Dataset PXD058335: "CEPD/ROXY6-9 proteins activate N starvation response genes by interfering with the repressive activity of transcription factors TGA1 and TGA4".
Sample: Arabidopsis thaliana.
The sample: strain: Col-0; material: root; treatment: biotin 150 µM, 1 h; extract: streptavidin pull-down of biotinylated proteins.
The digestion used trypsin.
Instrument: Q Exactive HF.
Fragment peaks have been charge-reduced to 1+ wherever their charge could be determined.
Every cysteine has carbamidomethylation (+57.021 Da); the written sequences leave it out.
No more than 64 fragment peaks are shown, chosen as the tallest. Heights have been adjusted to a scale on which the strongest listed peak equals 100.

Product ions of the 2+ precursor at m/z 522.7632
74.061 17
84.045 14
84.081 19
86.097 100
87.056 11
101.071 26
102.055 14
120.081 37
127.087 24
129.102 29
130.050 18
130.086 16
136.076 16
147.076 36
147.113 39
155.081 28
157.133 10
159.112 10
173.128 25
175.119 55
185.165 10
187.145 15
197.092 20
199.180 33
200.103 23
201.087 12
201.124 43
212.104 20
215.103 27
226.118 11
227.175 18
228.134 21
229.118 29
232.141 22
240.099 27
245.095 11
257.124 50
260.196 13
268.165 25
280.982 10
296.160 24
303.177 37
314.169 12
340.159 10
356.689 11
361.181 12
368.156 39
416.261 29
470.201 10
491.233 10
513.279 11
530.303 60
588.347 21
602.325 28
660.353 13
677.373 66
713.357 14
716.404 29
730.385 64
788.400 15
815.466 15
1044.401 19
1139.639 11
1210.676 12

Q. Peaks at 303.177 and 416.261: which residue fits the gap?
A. They sit 113.084 apart, and that matches leucine or isoleucine (L/I) (residue mass 113.084).

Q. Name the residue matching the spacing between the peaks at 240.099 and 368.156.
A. The separation is 128.057, consistent with glutamine (Q) at residue mass 128.059.

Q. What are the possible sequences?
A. [-17.0265]-QGAQFNIQR (0.99)

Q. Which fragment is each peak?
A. 175.119 = y1 | 303.177 = y2 | 416.261 = y3 | 530.303 = y4 | 677.373 = y5 | 240.099 = b3 | 368.156 = b4 | 513.279 = y4-NH3 | 788.400 = y6-NH3 | 84.045 = a1 | 212.104 = a3 | 340.159 = a4 | 257.124 = int. GAQ | 86.097 = imm(L/I) | 87.056 = imm(N) | 101.071 = imm(Q) | 120.081 = imm(F)

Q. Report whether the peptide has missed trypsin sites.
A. Missed cleavages: none.

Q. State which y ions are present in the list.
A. y1, y2, y3, y4 and y5.

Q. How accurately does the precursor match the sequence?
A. Calc. m/z 522.7647, error -2.9 ppm.

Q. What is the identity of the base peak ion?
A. The ion imm(L/I) accounts for m/z 86.097: the immonium ion of leucine or isoleucine.